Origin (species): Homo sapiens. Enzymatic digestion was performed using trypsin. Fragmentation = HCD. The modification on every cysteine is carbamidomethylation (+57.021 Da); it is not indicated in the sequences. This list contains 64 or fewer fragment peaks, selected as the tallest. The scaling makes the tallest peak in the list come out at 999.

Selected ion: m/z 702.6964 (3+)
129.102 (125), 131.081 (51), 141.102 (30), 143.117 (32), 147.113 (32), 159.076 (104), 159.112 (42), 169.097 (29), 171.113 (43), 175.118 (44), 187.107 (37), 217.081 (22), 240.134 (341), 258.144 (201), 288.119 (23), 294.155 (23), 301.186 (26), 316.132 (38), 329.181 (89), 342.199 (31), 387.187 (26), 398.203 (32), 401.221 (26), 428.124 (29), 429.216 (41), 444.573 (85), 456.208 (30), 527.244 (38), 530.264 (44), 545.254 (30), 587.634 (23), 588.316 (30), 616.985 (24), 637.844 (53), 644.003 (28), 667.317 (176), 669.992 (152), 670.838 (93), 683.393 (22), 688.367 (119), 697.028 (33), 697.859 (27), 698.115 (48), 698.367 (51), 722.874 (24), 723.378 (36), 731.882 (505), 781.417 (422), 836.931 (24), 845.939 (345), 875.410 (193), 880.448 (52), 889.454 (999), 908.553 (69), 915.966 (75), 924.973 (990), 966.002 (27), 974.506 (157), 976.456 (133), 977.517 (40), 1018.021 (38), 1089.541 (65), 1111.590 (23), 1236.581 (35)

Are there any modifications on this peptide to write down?
No, there is none to report.

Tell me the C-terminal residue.
Arginine, symbol R.

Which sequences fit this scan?
1) ASVASEVSTTSSTSKPPTGRR (99%)

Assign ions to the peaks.
131.08 [a2] | 143.12 [int(VA-CO)] | 159.08 [b2] | 159.11 [int(SV-CO)] | 169.10 [int(SV-H2O)] | 171.11 [int(VA)] | 175.12 [y1] | 187.11 [int(SV)] | 217.08 [int(SE)] | 240.13 [b3-H2O] | 258.14 [b3] | 288.12 [int(ASE)] | 301.19 [a4] | 329.18 [b4] | 342.20 [y6^2+] | 387.19 [int(VASE)] | 398.20 [b5-H2O] | 527.24 [b6-H2O] | 545.25 [b6] | 616.99 [y18^3+] | 637.84 [y12^2+] | 683.39 [y6] | 688.37 [y13^2+] | 722.87 [y14-H2O^2+] | 723.38 [y14-H2O^2+ 13C] | 731.88 [y14^2+] | 781.42 [y15^2+] | 836.93 [y16-H2O^2+] | 845.94 [y16^2+] | 880.45 [y17-H2O^2+] | 889.45 [y17^2+] | 915.97 [y18-H2O^2+] | 924.97 [y18^2+] | 974.51 [y19^2+] | 1018.02 [y20^2+]